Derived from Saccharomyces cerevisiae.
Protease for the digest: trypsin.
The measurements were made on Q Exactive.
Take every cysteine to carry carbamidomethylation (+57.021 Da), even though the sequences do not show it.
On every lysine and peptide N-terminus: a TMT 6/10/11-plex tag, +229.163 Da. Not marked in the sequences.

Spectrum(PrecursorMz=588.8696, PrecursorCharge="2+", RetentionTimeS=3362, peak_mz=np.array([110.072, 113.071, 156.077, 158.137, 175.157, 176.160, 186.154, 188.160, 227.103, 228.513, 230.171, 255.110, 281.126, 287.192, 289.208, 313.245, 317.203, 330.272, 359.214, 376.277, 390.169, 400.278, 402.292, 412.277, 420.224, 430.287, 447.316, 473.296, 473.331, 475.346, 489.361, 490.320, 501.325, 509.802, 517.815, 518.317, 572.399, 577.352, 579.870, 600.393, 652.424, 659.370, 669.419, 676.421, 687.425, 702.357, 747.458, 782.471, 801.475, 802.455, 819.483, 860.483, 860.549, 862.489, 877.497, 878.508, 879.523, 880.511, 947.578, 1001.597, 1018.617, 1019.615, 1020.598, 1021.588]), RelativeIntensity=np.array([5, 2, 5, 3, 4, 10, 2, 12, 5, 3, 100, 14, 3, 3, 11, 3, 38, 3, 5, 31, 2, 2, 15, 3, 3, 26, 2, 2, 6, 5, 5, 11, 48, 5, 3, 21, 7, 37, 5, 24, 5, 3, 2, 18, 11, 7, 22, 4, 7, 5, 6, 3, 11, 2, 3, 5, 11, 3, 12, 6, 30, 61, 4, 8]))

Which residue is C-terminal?
Lysine [K].

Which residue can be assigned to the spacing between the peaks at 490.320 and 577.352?
The residue matching the gap of 87.032 is serine (S), residue mass 87.032.

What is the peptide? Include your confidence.
SIAVSNK (confidence 0.99)

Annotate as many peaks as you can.
230.17 (intact tag) | 501.33 (b3) | 317.20 (b1) | 577.35 (y3) | 376.28 (y1) | 430.29 (b2) | 600.39 (b4) | 747.46 (y5) | 676.42 (y4) | 402.29 (a2) | 860.55 (y6) | 490.32 (y2) | 289.21 (a1) | 687.43 (b5) | 572.40 (a4) | 801.48 (b6) | 473.33 (a3) | 579.87 (p-H2O++) | 412.28 (b2-H2O) | 473.30 (y2-NH3) | 669.42 (b5-H2O)